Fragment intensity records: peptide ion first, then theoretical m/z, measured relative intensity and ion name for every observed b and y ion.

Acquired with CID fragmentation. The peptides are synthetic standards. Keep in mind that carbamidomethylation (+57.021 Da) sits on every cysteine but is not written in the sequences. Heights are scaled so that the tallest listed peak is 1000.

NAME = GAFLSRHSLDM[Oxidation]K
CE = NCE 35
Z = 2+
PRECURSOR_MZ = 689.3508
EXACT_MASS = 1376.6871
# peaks
> (276.134 110) = b3
> (294.148 414) = y2
> (385.209 8) = b7²⁺
> (389.218 47) = b4
> (409.175 96) = y3
> (428.725 36) = b8²⁺
> (476.250 23) = b5
> (485.267 54) = b9²⁺
> (495.245 38) = y8²⁺
> (522.259 53) = y4
> (542.780 180) = b10²⁺
> (551.787 66) = y9²⁺
> (609.291 93) = y5
> (616.298 384) = b11²⁺
> (625.322 583) = y10²⁺
> (632.352 224) = b6
> (660.840 114) = y11²⁺
> (746.350 65) = y6
> (769.410 118) = b7
> (856.442 88) = b8
> (902.451 36) = y7
> (969.526 166) = b9
> (989.483 68) = y8
> (1084.553 1000) = b10
> (1102.567 67) = y9
> (1231.589 84) = b11
> (1249.636 37) = y10

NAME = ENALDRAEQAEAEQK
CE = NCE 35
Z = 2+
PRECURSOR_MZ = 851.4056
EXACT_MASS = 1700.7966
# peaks
> (244.093 6) = b2
> (275.171 167) = y2
> (315.130 27) = b3
> (385.693 12) = b7²⁺
> (402.198 5) = y7²⁺
> (404.214 85) = y3
> (428.214 8) = b4
> (450.215 9) = b8²⁺
> (475.251 473) = y4
> (502.238 3) = y9²⁺
> (514.244 13) = b9²⁺
> (543.241 34) = b5
> (549.762 58) = b10²⁺
> (580.289 503) = y10²⁺
> (604.294 184) = y5
> (614.284 99) = b11²⁺
> (637.802 28) = y11²⁺
> (649.802 74) = b12²⁺
> (675.331 249) = y6
> (694.344 50) = y12²⁺
> (699.342 93) = b6
> (714.323 113) = b13²⁺
> (729.863 108) = y13²⁺
> (770.379 155) = b7
> (778.353 142) = b14²⁺
> (786.884 556) = y14²⁺
> (803.389 208) = y7
> (899.422 479) = b8
> (932.432 91) = y8
> (1003.469 108) = y9
> (1027.480 363) = b9
> (1098.517 406) = b10
> (1159.570 297) = y10
> (1227.560 956) = b11
> (1274.597 45) = y11
> (1298.597 456) = b12
> (1387.681 7) = y12
> (1427.640 1000) = b13
> (1458.718 5) = y13
> (1555.698 260) = b14

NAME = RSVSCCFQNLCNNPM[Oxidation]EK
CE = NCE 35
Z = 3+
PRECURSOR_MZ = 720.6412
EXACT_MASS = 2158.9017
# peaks
> (212.099 2) = y3²⁺
> (244.140 7) = b2
> (276.155 53) = y2
> (317.647 1) = y5²⁺
> (343.209 46) = b3
> (374.668 34) = y6²⁺
> (375.655 16) = b6²⁺
> (423.191 22) = y3
> (430.241 34) = b4
> (449.189 62) = b7²⁺
> (454.684 124) = y7²⁺
> (511.226 98) = y8²⁺
> (513.218 124) = b8²⁺
> (520.244 548) = y4
> (568.247 184) = y9²⁺
> (570.240 262) = b9²⁺
> (590.271 56) = b5
> (626.782 1000) = b10²⁺
> (632.276 89) = y10²⁺
> (634.286 280) = y5
> (705.811 67) = y11²⁺
> (706.797 286) = b11²⁺
> (748.329 323) = y6
> (750.302 105) = b6
> (763.818 290) = b12²⁺
> (785.826 31) = y12²⁺
> (820.840 593) = b13²⁺
> (865.841 18) = y13²⁺
> (897.371 84) = b7
> (908.360 725) = y7
> (909.357 368) = y14²⁺
> (942.884 97) = b15²⁺
> (958.892 11) = y15²⁺
> (1002.408 7) = y16²⁺
> (1021.444 122) = y8
> (1025.429 151) = b8
> (1135.487 143) = y9
> (1139.472 65) = b9
> (1252.556 98) = b10
> (1263.546 18) = y10
> (1410.614 5) = y11
> (1412.587 14) = b11

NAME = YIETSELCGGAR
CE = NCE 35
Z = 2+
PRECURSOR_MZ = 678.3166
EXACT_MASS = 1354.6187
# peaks
> (246.156 28) = y2
> (277.155 268) = b2
> (303.178 38) = y3
> (317.160 1) = y6²⁺
> (360.199 287) = y4
> (381.682 2) = y7²⁺
> (406.197 166) = b3
> (425.198 5) = y8²⁺
> (475.722 23) = y9²⁺
> (507.245 158) = b4
> (520.230 567) = y5
> (540.243 161) = y10²⁺
> (594.277 79) = b5
> (596.785 36) = y11²⁺
> (633.314 481) = y6
> (723.320 129) = b6
> (762.356 404) = y7
> (836.404 165) = b7
> (849.388 488) = y8
> (950.436 638) = y9
> (996.434 120) = b8
> (1053.456 37) = b9
> (1079.479 1000) = y10
> (1110.477 31) = b10
> (1181.514 51) = b11
> (1192.563 11) = y11

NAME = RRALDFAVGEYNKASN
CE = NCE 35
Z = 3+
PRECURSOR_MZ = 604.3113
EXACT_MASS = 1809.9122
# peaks
> (192.627 13) = b3²⁺
> (210.116 1) = y4²⁺
> (220.093 27) = y2
> (249.169 27) = b4²⁺
> (267.138 3) = y5²⁺
> (291.130 16) = y3
> (306.682 1000) = b5²⁺
> (313.210 7) = b2
> (348.669 6) = y6²⁺
> (380.217 51) = b6²⁺
> (384.247 18) = b3
> (413.190 2) = y7²⁺
> (415.735 151) = b7²⁺
> (419.225 37) = y4
> (441.701 8) = y8²⁺
> (465.269 272) = b8²⁺
> (491.235 13) = y9²⁺
> (493.780 131) = b9²⁺
> (497.331 21) = b4
> (526.754 21) = y10²⁺
> (533.268 62) = y5
> (558.301 414) = b10²⁺
> (612.358 92) = b5
> (639.833 188) = b11²⁺
> (657.802 1) = y12²⁺
> (696.855 858) = b12²⁺
> (714.344 3) = y13²⁺
> (759.426 8) = b6
> (760.902 804) = b13²⁺
> (796.421 263) = b14²⁺
> (825.374 21) = y7
> (827.913 8) = y15²⁺
> (830.463 67) = b7
> (839.937 62) = b15²⁺
> (882.395 126) = y8
> (929.532 9) = b8
> (981.464 50) = y9
> (986.553 1) = b9
> (1052.501 12) = y10
> (1115.596 4) = b10
> (1199.569 192) = y11
> (1278.659 2) = b11
> (1314.596 1) = y12
> (1392.702 2) = b12
> (1498.717 1) = y14

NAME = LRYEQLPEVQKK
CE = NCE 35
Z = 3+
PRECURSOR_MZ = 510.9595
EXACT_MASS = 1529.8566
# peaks
> (147.113 6) = y1
> (202.137 4) = y3²⁺
> (251.671 12) = y4²⁺
> (270.192 20) = b2
> (275.208 14) = y2
> (281.653 19) = b4²⁺
> (316.192 5) = y5²⁺
> (345.682 189) = b5²⁺
> (364.719 847) = y6²⁺
> (402.224 131) = b6²⁺
> (403.266 20) = y3
> (421.261 65) = y7²⁺
> (433.256 8) = b3
> (450.751 13) = b7²⁺
> (485.290 30) = y8²⁺
> (502.335 122) = y4
> (515.272 6) = b8²⁺
> (549.811 1) = y9²⁺
> (562.298 72) = b4
> (564.806 10) = b9²⁺
> (628.835 5) = b10²⁺
> (631.343 115) = y10²⁺
> (631.377 115) = y5
> (690.357 533) = b5
> (709.394 3) = y11²⁺
> (728.430 1000) = y6
> (803.441 407) = b6
> (841.514 21) = y7
> (900.494 1) = b7
> (969.573 1) = y8
> (1029.536 14) = b8
> (1128.605 4) = b9
> (1256.663 5) = b10

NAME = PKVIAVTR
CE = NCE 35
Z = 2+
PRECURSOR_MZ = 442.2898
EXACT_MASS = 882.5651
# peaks
> (175.119 29) = y1
> (226.155 334) = b2
> (255.176 3) = b5²⁺
> (276.167 31) = y2
> (280.182 2) = y5²⁺
> (325.223 254) = b3
> (355.234 2) = b7²⁺
> (375.235 60) = y3
> (393.763 186) = y7²⁺
> (438.307 8) = b4
> (446.272 13) = y4
> (509.345 42) = b5
> (559.356 531) = y5
> (608.413 34) = b6
> (658.425 1000) = y6
> (709.461 19) = b7
> (786.520 53) = y7

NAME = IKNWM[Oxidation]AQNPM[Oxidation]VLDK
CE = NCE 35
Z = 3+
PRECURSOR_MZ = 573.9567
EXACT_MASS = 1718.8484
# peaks
> (178.618 2) = b3²⁺
> (188.116 2) = y3²⁺
> (242.186 86) = b2
> (262.140 92) = y2
> (311.167 26) = y5²⁺
> (345.176 51) = b5²⁺
> (356.229 44) = b3
> (359.694 605) = y6²⁺
> (375.224 103) = y3
> (380.694 56) = b6²⁺
> (416.715 98) = y7²⁺
> (444.723 169) = b7²⁺
> (474.292 204) = y4
> (480.745 134) = y8²⁺
> (501.745 551) = b8²⁺
> (516.263 182) = y9²⁺
> (542.309 166) = b4
> (550.271 78) = b9²⁺
> (589.781 75) = y10²⁺
> (621.328 57) = y5
> (623.789 46) = b10²⁺
> (673.323 121) = b11²⁺
> (682.820 39) = y11²⁺
> (689.344 207) = b5
> (718.380 1000) = y6
> (729.865 125) = b12²⁺
> (739.842 298) = y12²⁺
> (760.381 241) = b6
> (787.379 244) = b13²⁺
> (803.889 108) = y13²⁺
> (832.423 422) = y7
> (888.440 98) = b7
> (960.482 29) = y8
> (1002.483 191) = b8
> (1031.519 29) = y9
> (1099.535 1) = b9
> (1178.554 6) = y10

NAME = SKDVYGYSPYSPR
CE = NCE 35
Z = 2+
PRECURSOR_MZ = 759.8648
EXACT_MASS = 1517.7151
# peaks
> (216.134 17) = b2
> (272.172 101) = y2
> (331.161 105) = b3
> (359.204 75) = y3
> (407.193 6) = b7²⁺
> (430.230 191) = b4
> (435.211 25) = y7²⁺
> (499.235 45) = b9²⁺
> (522.267 43) = y4
> (545.254 44) = y9²⁺
> (593.293 258) = b5
> (619.320 489) = y5
> (624.283 12) = b11²⁺
> (650.314 148) = b6
> (652.301 49) = y11²⁺
> (706.352 763) = y6
> (716.349 407) = y12²⁺
> (813.378 362) = b7
> (869.415 276) = y7
> (900.410 305) = b8
> (926.437 1000) = y8
> (997.463 17) = b9
> (1089.500 865) = y9
> (1160.526 62) = b10
> (1188.568 192) = y10
> (1247.558 126) = b11
> (1303.595 334) = y11
> (1344.611 22) = b12

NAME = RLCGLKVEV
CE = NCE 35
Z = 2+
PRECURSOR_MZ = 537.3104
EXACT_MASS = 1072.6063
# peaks
> (244.126 24) = b4²⁺
> (247.129 24) = y2
> (270.192 11) = b2
> (294.192 6) = y5²⁺
> (346.197 62) = y3
> (364.715 15) = b6²⁺
> (414.250 236) = b7²⁺
> (430.223 35) = b3
> (459.260 27) = y8²⁺
> (474.292 29) = y4
> (478.771 1000) = b8²⁺
> (487.245 97) = b4
> (587.376 6) = y5
> (600.329 154) = b5
> (644.398 4) = y6
> (728.424 201) = b6
> (804.428 4) = y7
> (827.492 166) = b7
> (917.512 2) = y8
> (956.535 24) = b8

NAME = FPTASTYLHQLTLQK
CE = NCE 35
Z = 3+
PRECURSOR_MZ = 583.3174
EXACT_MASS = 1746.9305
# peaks
> (245.128 149) = b2
> (245.155 149) = y4²⁺
> (275.171 11) = y2
> (346.176 23) = b3
> (365.727 5) = y6²⁺
> (388.255 19) = y3
> (417.213 18) = b4
> (434.256 70) = y7²⁺
> (489.303 41) = y4
> (490.798 94) = y8²⁺
> (504.245 11) = b5
> (509.753 73) = b9²⁺
> (573.783 35) = b10²⁺
> (602.387 62) = y5
> (605.293 5) = b6
> (622.854 53) = y10²⁺
> (630.325 21) = b11²⁺
> (666.370 282) = y11²⁺
> (680.848 12) = b12²⁺
> (701.888 273) = y12²⁺
> (730.446 97) = y6
> (737.390 21) = b13²⁺
> (752.412 1000) = y13²⁺
> (768.356 20) = b7
> (800.938 257) = y14²⁺
> (801.420 257) = b14²⁺
> (867.505 39) = y7
> (881.440 15) = b8
> (980.589 8) = y8
> (1018.499 8) = b9
> (1143.652 3) = y9
> (1146.558 2) = b10
> (1244.700 1) = y10
> (1259.642 2) = b11
> (1473.774 1) = b13

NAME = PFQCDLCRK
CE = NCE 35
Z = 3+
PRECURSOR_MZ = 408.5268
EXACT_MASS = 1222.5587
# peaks
> (147.113 39) = y1
> (152.111 1) = y2²⁺
> (232.126 22) = y3²⁺
> (245.128 59) = b2
> (288.668 624) = y4²⁺
> (303.214 48) = y2
> (346.181 22) = y5²⁺
> (373.187 135) = b3
> (426.197 76) = y6²⁺
> (463.245 132) = y3
> (490.226 381) = y7²⁺
> (533.218 25) = b4
> (539.234 76) = b8²⁺
> (563.760 1000) = y8²⁺
> (576.329 46) = y4
> (648.245 232) = b5
> (691.356 13) = y5
> (761.329 2) = b6
> (851.386 18) = y6
> (979.445 1) = y7